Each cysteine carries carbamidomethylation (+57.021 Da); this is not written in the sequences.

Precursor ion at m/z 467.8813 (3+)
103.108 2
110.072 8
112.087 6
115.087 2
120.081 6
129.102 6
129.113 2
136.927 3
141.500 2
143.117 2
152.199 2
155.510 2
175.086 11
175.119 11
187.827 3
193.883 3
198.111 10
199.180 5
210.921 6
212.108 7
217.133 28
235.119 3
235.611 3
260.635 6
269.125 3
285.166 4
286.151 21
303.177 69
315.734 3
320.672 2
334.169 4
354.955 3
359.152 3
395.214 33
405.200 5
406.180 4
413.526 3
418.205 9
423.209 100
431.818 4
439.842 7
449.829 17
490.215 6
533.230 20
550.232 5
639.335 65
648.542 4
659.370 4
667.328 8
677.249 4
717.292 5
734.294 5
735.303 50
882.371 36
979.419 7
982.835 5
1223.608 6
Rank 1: REHPFW[Oxidation]DDQR
Estimated probability: 90%
Modified residues: oxidation on W6; Chemical formula: C61H84N20O19; Theoretical neutral mass: 1400.6222 Da; Precursor mass error: -0.1 ppm; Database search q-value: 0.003; Precursor neutral mass: 1400.622 Da
Interpreted peaks: 175.119 y(1); 303.177 y(2); 418.205 y(3); 533.230 y(4); 735.303 y(5); 882.371 y(6); 979.419 y(7); 490.215 y(7)²⁺; 286.151 b(2); 423.209 b(3); 212.108 b(3)²⁺; 260.635 b(4)²⁺; 667.328 b(5); 334.169 b(5)²⁺; 550.232 b(8)²⁺; 285.166 y(2)-H2O; 717.292 y(5)-H2O; 359.152 y(5)-H2O²⁺; 269.125 b(2)-NH3; 405.200 b(3)-H2O; 406.180 b(3)-NH3; 129.113 a(1); 395.214 a(3); 639.335 a(5); 235.119 internal HP; 110.072 immonium H; 112.087 immonium R-NH3; 120.081 immonium F

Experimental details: Sample: Apis mellifera. Recorded for this sample: material: crude venom. Protease: trypsin. Mass spectrometer used: Q Exactive HF-X.